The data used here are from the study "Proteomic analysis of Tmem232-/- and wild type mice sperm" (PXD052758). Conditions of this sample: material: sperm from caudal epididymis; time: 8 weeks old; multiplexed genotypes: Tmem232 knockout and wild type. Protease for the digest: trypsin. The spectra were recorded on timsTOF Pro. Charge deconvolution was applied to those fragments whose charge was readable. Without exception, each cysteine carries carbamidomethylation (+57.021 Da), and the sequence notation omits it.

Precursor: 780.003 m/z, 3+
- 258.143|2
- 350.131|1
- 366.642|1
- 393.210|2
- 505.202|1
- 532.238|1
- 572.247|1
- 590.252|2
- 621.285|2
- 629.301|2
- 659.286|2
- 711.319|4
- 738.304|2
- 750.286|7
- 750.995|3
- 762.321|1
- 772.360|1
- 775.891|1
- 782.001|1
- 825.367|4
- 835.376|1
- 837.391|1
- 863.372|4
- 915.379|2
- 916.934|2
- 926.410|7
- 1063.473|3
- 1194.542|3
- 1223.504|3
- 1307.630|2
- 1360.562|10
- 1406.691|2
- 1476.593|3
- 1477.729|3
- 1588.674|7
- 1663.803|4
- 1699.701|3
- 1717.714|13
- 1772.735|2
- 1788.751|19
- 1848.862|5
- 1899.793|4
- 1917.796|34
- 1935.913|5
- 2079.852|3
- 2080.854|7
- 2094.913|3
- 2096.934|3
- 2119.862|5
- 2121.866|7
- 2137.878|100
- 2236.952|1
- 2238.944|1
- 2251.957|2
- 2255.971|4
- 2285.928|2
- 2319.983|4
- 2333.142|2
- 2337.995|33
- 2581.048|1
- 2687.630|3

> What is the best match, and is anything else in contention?
SIGYEAELDHCHTNGGYCVR
Confidence: 99%

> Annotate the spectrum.
711.319 is y6+ | 825.367 is y7+ | 926.410 is y8+ | 1063.473 is y9+ | 532.238 is y9++ | 1223.504 is y10+ | 1360.562 is y11+ | 738.304 is y12++ | 1588.674 is y13+ | 1717.714 is y14+ | 1788.751 is y15+ | 1917.796 is y16+ | 2080.854 is y17+ | 2137.878 is y18+ | 750.995 is y19+++ | 258.143 is b3+ | 621.285 is b6+ | 1699.701 is y14-H2O+ | 1899.793 is y16-H2O+ | 2119.862 is y18-H2O+ | 2337.995 is prec+ | 350.131 is internal GYE